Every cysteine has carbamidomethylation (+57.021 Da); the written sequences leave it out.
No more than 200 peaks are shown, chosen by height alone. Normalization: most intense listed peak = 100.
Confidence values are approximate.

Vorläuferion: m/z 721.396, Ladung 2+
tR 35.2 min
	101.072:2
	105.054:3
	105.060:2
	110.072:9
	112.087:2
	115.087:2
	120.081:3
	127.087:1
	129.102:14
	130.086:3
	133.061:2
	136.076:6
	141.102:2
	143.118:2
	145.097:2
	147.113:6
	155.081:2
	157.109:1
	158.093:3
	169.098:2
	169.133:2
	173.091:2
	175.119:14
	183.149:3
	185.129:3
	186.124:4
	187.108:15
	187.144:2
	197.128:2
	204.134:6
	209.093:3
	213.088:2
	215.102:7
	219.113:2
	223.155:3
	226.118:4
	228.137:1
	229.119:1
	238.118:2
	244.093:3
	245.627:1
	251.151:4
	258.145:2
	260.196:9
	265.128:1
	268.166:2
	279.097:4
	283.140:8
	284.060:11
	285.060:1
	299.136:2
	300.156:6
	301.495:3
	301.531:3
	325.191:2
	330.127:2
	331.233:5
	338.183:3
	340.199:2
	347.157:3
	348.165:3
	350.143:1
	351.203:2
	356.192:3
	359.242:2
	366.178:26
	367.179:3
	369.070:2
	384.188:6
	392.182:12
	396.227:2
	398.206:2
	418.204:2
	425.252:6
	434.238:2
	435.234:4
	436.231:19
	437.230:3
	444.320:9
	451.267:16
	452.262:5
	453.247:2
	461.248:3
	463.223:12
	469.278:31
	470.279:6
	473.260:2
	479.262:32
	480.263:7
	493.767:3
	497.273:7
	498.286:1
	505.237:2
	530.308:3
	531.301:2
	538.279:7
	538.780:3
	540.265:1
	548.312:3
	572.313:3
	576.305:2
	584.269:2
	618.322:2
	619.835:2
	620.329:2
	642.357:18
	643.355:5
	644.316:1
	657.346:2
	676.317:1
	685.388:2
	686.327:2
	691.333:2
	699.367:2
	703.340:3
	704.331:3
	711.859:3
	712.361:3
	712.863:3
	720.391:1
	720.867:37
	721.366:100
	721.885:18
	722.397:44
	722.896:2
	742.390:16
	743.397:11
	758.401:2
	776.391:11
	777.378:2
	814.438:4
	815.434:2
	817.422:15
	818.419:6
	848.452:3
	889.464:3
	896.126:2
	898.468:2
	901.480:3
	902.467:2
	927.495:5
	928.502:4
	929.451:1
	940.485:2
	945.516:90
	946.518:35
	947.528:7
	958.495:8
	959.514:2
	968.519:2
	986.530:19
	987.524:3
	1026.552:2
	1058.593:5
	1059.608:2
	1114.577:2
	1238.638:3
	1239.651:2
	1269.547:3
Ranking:
  KN(-nh3)GTIPYLRPDGK (favoured, 75%)
  something unlisted (outside chance, 25%)
Precursor neutral mass: 1440.777 Da
Annotated peaks: Imm-R-NH3 at 112.087, y1-H2O+ at 129.102, y1-NH3+ at 130.086, Imm-Y at 136.076, y1+ at 147.113, y2-H2O+ at 186.124, y2-NH3+ at 187.108, y2+ at 204.134, b2-NH3+ at 209.093, b2+ at 226.118, b3-H2O+ at 265.128, b3+ at 283.140, a4+ at 356.192, b4-H2O+ at 366.178, b4-H2O+ M+1 at 367.179, b4+ at 384.188, y4-H2O+ at 398.206, a5+ at 469.278, a5+ M+1 at 470.279, y8++ at 473.260, b5-H2O+ at 479.262, b5-H2O+ M+1 at 480.263, b5+ at 497.273, int(PYLR) at 530.308, y5+ at 572.313, b6-H2O+ at 576.305, b11++ at 619.835, y12++ at 657.346, y6+ at 685.388, int(PYLRPD) at 742.390, int(PYLRPD) M+1 at 743.397, y7+ at 848.452, y8-H2O+ at 927.495, y8-H2O+ M+1 at 928.502, y8+ at 945.516, y8+ M+1 at 946.518, y8+ M+2 at 947.528, y9+ at 1058.593, b11+ at 1238.638, b11+ M+1 at 1239.651

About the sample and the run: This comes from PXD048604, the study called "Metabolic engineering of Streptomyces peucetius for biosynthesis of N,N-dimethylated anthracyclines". The sample was taken from Streptomyces peucetius subsp. caesius. enzyme=trypsin. How were the spectra acquired? On Q Exactive HF, using HCD.